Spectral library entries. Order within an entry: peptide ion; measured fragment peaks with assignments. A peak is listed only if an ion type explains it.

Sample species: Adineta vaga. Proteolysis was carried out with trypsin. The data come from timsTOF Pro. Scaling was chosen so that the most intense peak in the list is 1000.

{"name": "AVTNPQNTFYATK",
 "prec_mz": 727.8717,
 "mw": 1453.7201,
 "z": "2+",
 "peaks": [[1284.620, 110, "y11"], [1183.591, 60, "y10"], [1166.552, 74, "y10-NH3"], [1069.536, 779, "y9"], [973.477, 131, "b9"], [972.479, 112, "y8"], [844.425, 163, "y7"], [730.376, 68, "y6"], [719.360, 163, "prec-NH3²⁺"], [718.872, 87, "prec-H2O²⁺"], [634.806, 61, "y11-NH3²⁺ M+1"], [634.307, 56, "y11-NH3²⁺"], [629.330, 142, "y5"], [592.293, 125, "y10²⁺"], [535.269, 1000, "y9²⁺"], [482.265, 173, "y4"], [368.192, 117, "b4-H2O"], [319.200, 125, "y3"], [272.161, 90, "b3"], [248.163, 66, "y2"]]}
Match probability: 99%